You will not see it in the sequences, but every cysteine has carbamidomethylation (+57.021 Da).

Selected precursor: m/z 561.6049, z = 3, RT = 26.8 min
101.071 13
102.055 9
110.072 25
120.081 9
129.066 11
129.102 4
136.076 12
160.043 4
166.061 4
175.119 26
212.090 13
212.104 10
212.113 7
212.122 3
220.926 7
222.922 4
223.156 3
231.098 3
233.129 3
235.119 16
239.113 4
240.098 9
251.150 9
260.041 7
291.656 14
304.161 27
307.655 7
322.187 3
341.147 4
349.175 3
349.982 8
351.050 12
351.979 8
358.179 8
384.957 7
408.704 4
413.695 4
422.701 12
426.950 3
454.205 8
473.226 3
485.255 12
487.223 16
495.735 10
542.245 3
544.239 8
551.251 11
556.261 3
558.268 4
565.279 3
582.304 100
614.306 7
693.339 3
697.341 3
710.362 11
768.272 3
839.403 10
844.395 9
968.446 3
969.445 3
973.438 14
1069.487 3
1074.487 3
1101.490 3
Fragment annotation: 101.07 [immonium Q], 102.06 [immonium E], 110.07 [immonium H], 120.08 [immonium F], 136.08 [immonium Y], 175.12 [y1], 223.16 [internal HL-CO], 231.10 [internal ET], 235.12 [b2], 251.15 [internal HL], 291.66 [y4^2], 307.66 [b5^2], 322.19 [y2], 349.18 [b6-H2O^2], 358.18 [b6^2], 413.70 [b7-H2O^2], 422.70 [b7^2], 487.22 [b8^2], 542.25 [b9-H2O^2], 551.25 [b9^2], 565.28 [y4-NH3], 582.30 [y4], 614.31 [b5], 693.34 [y5-NH3], 697.34 [b6-H2O], 710.36 [y5], 839.40 [y6], 844.40 [b7], 968.45 [y7], 969.45 [y7 13C], 973.44 [b8], 1069.49 [y8], 1101.49 [b9]
Ranking:
* PHLHETEEQPYFR	0.99
Modified residues: none
Chemical formula: C76H107N21O23
Monoisotopic mass: 1681.7849 Da
Explained intensity: 64%
Cleavages seen: 8 of 12
Protein match: Zinc finger protein 652 (ZNF652, Q9Y2D9)
Protein positions: 70-82
Organism: Homo sapiens
Order not shown by the fragments: P1-H2, L3-E5, P10-Y11

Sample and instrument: Material from Homo sapiens was analysed. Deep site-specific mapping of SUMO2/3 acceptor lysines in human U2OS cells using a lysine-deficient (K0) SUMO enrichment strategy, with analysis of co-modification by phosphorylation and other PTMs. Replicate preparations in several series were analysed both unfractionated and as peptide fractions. Experimental condition: strain: U2OS; material: cells; method: Q Exactive HF; fraction: F2. Digestion enzyme: trypsin. Fragmentation type: HCD.